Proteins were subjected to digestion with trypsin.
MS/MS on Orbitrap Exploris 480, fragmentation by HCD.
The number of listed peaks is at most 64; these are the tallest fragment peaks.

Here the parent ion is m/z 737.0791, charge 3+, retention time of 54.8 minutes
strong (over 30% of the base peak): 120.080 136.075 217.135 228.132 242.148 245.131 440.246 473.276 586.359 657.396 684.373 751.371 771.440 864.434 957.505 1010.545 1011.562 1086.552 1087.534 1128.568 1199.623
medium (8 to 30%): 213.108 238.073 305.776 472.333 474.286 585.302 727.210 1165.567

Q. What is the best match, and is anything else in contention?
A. MISGPVVVQVLEGENAIALNR
Confidence in the match: 90%

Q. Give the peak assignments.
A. a2 at 217.135 | int. VQ at 228.132 | b2 at 245.131 | y4 at 473.276 | b6 at 585.302 | y5 at 586.359 | y6 at 657.396 | b7 at 684.373 | y7 at 771.440 | y9 at 957.505 | b10 at 1010.545 | y10 at 1086.552 | y11 at 1199.623

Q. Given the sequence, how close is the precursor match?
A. Theory gives m/z 737.0718; the error is then +9.9 ppm.